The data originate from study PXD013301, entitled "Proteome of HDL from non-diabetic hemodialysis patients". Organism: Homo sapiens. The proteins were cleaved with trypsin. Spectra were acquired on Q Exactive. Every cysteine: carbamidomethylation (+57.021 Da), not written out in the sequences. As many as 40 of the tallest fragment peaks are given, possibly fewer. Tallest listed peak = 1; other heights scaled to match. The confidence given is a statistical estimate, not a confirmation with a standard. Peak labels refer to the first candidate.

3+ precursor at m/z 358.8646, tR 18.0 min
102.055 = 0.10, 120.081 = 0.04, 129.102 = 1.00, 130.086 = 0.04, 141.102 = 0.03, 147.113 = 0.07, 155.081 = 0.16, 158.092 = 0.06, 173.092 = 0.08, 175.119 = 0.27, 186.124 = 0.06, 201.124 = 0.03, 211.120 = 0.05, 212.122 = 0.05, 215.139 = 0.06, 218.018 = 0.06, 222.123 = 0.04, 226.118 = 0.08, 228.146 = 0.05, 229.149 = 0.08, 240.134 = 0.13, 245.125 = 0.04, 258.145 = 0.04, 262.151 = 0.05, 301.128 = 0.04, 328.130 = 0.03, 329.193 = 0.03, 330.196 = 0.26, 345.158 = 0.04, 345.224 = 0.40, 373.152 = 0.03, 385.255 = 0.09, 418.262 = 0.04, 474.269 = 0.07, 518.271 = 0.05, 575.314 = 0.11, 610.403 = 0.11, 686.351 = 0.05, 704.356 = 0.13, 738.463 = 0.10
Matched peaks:
- immonium E, 102.055
- y1-NH3, 158.092
- y1, 175.119
- a2, 215.139
- y3, 345.224
- y4, 474.269
- y5, 575.314
- y6-H2O, 686.351
- y6, 704.356
Best candidate: LEKETEGLR
Probability: 0.99
Competing matches: none found
Formula: C45H79N13O17
Monoisotopic mass: 1073.5717 Da
Bond coverage: 5 of 8
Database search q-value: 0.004
Protein match: Apolipoprotein A-I (APOA1, P02647)
Position in protein: 99-107
Neutral mass: 1073.572 Da
Order not shown by the fragments: L1-K3, G7-L8